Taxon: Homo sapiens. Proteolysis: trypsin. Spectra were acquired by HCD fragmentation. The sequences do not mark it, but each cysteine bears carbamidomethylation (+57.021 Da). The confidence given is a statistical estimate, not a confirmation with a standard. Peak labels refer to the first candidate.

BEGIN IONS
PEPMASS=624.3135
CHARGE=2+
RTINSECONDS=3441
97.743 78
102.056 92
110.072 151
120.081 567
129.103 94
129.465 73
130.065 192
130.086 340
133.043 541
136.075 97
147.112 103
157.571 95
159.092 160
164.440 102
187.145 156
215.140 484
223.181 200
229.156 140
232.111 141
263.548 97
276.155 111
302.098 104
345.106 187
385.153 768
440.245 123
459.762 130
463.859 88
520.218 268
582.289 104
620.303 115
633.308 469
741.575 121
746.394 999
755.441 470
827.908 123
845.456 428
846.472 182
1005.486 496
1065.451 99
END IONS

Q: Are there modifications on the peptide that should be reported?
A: No, none to report.

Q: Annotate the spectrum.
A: 147.11 = y1 +K; 276.16 = y2 +E; 520.22 = y4 +DE; 633.31 = y5 +L; 746.39 = y6 +L; 845.46 = y7 +V; 1005.49 = y8 +C; 129.10 = y1-H2O; 130.09 = y1-NH3; 385.15 = b3-H2O; 102.06 = a1; 215.14 = a2; 133.04 = C(cam) immonium

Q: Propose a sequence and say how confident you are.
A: ELCVLLDEEK
Probability: 99%

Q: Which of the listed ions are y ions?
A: y1, y2, y4, y5, y6, y7 and y8.

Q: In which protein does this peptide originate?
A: Coiled-coil domain-containing protein 85A (CCDC85A, Q96PX6), residues 167 to 176.

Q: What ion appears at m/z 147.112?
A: The ion at m/z 147.112 is y1, corresponding to the last residue (K), charge 1+.